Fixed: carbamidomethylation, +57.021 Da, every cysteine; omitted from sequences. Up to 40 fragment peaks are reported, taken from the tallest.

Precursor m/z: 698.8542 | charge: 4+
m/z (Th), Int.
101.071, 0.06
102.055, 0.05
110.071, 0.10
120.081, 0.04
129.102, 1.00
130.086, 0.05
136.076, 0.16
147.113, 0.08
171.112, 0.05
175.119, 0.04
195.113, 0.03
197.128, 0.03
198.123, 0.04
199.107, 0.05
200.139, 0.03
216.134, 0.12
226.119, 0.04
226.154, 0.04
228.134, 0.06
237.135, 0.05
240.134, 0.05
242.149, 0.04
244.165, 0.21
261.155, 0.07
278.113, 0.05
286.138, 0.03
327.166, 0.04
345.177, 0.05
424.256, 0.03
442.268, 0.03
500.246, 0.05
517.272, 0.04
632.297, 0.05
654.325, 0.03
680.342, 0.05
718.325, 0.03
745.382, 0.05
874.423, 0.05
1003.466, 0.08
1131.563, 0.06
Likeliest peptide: SKEAYEKDEQINLLKEELDQQNK, 99%
Chemical formula: C119H194N32O45
Precursor mass error: +0.0 ppm
Share of listed intensity explained: 68%
Cleavages seen: 11 of 22
Protein: Golgin subfamily A member 4 (GOLGA4, Q13439)
Location: 1471-1493
Taxon: Homo sapiens
Ion assignments: {"147.113": "y1", "261.155": "y2", "195.113": "y3++", "517.272": "y4", "632.297": "y5", "745.382": "y6", "874.423": "y7", "1003.466": "y8", "1131.563": "y9", "216.134": "b2", "345.177": "b3", "129.102": "y1-H2O", "130.086": "y1-NH3", "500.246": "y4-NH3", "198.123": "b2-H2O", "199.107": "b2-NH3", "327.166": "b3-H2O", "101.071": "Q immonium", "102.055": "E immonium", "136.076": "Y immonium"}

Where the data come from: Source species: Homo sapiens. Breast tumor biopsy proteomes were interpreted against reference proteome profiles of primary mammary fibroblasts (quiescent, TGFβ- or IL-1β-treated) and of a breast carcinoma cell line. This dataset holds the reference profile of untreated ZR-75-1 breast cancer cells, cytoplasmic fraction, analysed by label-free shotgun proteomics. Experimental condition: strain: ZR-75-1; material: cultured breast cancer cells; health: breast carcinoma cell line; method: label-free LC-MS/MS, Q Exactive. The proteins had been digested by trypsin. Fragmentation: HCD.